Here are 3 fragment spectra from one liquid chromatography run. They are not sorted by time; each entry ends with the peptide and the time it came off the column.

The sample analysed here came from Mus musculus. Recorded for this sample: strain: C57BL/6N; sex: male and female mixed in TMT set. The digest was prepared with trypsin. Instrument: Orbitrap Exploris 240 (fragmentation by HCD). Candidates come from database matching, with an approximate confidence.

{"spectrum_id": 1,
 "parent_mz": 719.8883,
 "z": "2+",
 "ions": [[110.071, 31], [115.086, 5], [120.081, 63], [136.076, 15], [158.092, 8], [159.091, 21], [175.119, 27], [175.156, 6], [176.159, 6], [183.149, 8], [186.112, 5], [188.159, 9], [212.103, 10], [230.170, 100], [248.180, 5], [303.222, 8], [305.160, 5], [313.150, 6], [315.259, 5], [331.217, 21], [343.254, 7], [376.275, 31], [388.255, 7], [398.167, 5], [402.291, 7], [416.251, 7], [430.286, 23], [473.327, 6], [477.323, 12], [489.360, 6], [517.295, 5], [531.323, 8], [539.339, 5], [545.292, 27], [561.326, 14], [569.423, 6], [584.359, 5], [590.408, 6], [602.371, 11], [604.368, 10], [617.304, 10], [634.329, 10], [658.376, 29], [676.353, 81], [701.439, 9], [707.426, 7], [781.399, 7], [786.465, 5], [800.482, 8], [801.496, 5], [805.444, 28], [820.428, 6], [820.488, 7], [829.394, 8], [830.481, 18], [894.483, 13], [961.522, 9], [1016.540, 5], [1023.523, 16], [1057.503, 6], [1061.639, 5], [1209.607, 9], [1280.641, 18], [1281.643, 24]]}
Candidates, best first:
1) (tmt)-WEIFPNTFR [very high]
Fragment ions: 230.170 = intact tag; 120.081 = immonium F; 658.376 = b3; 805.444 = b4; 175.119 = y1; 545.292 = b2; 159.091 = immonium W; 1023.523 = y8; 894.483 = y7; 634.329 = y5; 617.304 = y5-NH3; 158.092 = y1-NH3; 781.399 = y6; 388.255 = a1; 416.251 = b1; 313.150 = internal PNT; 517.295 = a2; 305.160 = y2-NH3; 1016.540 = b6
RT: 67.0 min

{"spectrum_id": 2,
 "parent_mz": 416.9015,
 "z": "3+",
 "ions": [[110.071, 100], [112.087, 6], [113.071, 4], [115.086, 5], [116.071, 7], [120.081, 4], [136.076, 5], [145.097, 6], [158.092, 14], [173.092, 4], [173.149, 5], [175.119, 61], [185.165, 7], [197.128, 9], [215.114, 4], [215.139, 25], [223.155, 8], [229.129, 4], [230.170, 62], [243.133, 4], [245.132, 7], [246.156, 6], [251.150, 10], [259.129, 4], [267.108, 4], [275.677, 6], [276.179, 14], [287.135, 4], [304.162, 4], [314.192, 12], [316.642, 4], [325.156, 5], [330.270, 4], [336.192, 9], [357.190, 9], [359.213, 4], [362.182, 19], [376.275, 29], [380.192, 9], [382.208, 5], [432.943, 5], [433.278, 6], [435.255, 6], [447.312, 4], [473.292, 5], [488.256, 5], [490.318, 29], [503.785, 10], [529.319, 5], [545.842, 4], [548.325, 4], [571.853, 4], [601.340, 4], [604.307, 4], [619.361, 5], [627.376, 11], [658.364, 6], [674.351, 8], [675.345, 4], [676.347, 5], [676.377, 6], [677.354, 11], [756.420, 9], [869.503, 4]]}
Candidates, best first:
1) EIHLEHNK(tmt) [very high]
Fragment ions: 110.071 = immonium H; 230.170 = intact tag; 376.275 = y1; 490.318 = y2; 215.139 = a2; 362.182 = b3-H2O; 314.192 = y3++; 627.376 = y3; 251.150 = internal IH; 503.785 = y6++; 336.192 = y6+++; 380.192 = b3; 756.420 = y4; 223.155 = internal IH-CO; 435.255 = y5++; 473.292 = y2-NH3; 604.307 = b5-H2O; 267.108 = internal EH; 243.133 = b2; 869.503 = y5
RT: 18.8 min

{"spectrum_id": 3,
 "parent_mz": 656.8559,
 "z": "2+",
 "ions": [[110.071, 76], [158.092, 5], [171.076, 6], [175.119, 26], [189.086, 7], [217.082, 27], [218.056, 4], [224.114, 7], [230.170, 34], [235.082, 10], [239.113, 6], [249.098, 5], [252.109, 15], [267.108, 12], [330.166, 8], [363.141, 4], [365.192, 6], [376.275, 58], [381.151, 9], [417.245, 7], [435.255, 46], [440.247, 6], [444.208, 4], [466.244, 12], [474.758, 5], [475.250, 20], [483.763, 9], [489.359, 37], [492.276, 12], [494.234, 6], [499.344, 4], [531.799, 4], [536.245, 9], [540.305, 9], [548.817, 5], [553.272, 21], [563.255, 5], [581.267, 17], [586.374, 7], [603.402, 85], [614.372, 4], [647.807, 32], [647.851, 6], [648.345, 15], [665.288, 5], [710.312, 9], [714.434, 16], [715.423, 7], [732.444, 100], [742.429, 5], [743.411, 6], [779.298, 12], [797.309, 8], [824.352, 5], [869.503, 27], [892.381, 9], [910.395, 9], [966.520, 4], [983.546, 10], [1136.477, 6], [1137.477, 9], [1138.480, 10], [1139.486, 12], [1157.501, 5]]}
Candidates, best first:
1) TDLNHENLK(tmt) [very high]
Fragment ions: 732.444 = y4; 603.402 = y3; 110.071 = immonium H; 376.275 = y1; 435.255 = y5++; 489.359 = y2; 230.170 = intact tag; 217.082 = b2; 869.503 = y5; 553.272 = a5; 581.267 = b5; 714.434 = y4-H2O; 648.345 = p-NH3++; 252.109 = internal NH; 492.276 = y6++; 267.108 = internal HE; 983.546 = y6; 381.151 = internal NHE; 540.305 = y7-NH3++; 710.312 = b6; 483.763 = y6-NH3++; 330.166 = b3; 189.086 = a2; 224.114 = internal NH-CO; 586.374 = y3-NH3; 715.423 = y4-NH3; 239.113 = internal HE-CO; 494.234 = internal LNHE; 365.192 = internal LNH; 647.851 = p-H2O++; 249.098 = internal HE-H2O; 824.352 = b7; 548.817 = y7++; 563.255 = b5-H2O; 363.141 = internal NHE-H2O; 444.208 = b4; 966.520 = y6-NH3
RT: 23.6 min